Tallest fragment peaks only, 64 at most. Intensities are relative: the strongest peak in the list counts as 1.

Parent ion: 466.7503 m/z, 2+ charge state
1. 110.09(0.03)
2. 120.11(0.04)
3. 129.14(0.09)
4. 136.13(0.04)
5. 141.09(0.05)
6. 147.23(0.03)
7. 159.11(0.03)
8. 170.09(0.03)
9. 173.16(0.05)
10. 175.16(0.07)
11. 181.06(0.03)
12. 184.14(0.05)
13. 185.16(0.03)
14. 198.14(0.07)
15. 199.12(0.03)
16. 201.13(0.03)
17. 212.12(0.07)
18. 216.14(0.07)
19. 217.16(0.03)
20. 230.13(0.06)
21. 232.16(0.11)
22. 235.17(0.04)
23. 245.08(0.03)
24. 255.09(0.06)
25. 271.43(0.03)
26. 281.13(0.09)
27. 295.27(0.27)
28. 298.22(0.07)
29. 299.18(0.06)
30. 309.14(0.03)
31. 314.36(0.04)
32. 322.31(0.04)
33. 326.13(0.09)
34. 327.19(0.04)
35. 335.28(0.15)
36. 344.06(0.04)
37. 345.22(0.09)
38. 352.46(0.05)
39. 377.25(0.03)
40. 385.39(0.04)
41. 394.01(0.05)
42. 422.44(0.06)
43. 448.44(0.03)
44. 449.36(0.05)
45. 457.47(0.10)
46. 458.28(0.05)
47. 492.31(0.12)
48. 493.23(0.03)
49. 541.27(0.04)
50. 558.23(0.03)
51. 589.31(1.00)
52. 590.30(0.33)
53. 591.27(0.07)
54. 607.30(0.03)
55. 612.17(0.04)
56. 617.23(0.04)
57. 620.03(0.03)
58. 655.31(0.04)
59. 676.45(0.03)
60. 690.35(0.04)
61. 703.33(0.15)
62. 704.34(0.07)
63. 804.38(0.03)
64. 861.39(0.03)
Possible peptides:
* AGTNPFIGR	99%
Mods: none
Formula: C41H65N13O12
Monoisotopic mass: 931.4876 Da
Matched intensity: 57%
From protein: SPARC-related modular calcium-binding protein 1 (Smoc1, Q8BLY1)
Protein's organism: Mus musculus
Residues whose order the peaks leave open: none
Fragment assignments:
  120.11 immonium F
  129.14 b2
  175.16 y1
  212.12 b3-H2O
  230.13 b3
  232.16 y2
  295.27 y5(2+)
  326.13 b4-H2O
  345.22 y3
  457.47 precursor-H2O(2+)
  492.31 y4
  493.23 y4 M+1
  589.31 y5
  590.30 y5 M+1
  703.33 y6
  704.34 y6 M+1
  804.38 y7
  861.39 y8

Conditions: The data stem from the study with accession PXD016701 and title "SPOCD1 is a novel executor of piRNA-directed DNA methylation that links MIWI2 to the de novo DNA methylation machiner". Organism: Mus musculus. Experimental condition: material: foetal testis; time: embryonic day 16.5; genotype: wild type; treatment: benzonase; extract: anti-HA immunoprecipitation. The digestion used trypsin. Spectra from Orbitrap Fusion Lumos, fragmentation method HCD. Fragment m/z values are accurate only to about 0.5.